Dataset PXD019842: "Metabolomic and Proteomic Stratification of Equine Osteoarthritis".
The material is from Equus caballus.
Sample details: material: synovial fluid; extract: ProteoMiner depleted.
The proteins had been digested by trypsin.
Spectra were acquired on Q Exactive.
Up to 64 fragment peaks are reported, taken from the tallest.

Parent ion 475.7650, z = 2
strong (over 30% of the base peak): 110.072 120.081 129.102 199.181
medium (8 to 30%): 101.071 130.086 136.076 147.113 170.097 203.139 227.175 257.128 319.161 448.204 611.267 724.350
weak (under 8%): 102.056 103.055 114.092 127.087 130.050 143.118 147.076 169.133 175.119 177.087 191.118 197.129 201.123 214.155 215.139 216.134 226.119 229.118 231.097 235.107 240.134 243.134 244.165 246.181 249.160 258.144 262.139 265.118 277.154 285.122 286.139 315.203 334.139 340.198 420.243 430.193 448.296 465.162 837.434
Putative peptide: LLIYEGN[+0.9840]K
Conf.: 99%
Modified residues: deamidation on N7 | Calculated mass: 949.5120 Da | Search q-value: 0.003 | Measured neutral mass: 949.515 Da | Order not shown by the fragments: none
Annotated peaks:
  147.113 y1+
  262.139 y2+
  319.161 y3+
  448.204 y4+
  611.267 y5+
  724.350 y6+
  837.434 y7+
  227.175 b2+
  129.102 y1-H2O+
  130.086 y1-NH3+
  430.193 y4-H2O+
  199.181 a2+
  465.162 int(YEGN[+0.9840])
  102.056 immonium E
  136.076 immonium Y